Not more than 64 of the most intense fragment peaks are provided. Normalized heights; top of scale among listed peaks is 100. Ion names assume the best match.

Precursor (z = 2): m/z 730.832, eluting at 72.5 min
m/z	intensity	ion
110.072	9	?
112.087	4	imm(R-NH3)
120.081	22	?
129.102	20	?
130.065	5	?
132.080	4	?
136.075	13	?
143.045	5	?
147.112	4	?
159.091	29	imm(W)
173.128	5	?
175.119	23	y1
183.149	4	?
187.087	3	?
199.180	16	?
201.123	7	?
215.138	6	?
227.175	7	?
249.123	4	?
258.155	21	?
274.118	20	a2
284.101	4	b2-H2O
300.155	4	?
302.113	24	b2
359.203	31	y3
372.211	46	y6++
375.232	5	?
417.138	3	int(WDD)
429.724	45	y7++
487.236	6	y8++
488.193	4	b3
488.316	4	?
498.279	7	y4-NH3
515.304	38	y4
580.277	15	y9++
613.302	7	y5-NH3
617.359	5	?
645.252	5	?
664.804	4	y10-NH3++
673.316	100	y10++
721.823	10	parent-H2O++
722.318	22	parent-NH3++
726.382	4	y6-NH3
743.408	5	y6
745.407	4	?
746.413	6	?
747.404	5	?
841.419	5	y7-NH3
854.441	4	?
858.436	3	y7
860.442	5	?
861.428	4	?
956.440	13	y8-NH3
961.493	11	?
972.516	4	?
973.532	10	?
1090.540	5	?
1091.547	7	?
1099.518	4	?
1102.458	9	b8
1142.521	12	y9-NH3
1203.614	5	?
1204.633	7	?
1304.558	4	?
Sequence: DWWDDLDRPSR - 99%
PTMs: none
Calculated monoisotopic mass: 1459.6480 Da
Intensity explained: 65%
Bond coverage: 8 of 10
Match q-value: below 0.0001
Organism: Nasonia vitripennis
Measured neutral mass: 1459.649 Da
Order not fixed by the main ion series: L6-D7, P9-S10
Apparently also in the isolation window: LLSLTDKNVLETNEELSIR, 3+, precursor 729.73. Ions: b2 227.175, y3 375.232, y4 488.316, y5 617.359, y7 860.442, y8 961.493, y9 1090.540, y10 1203.614

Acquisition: The sample was prepared from Nasonia vitripennis. Proteolytic enzyme: trypsin. Instrument | Q Exactive HF.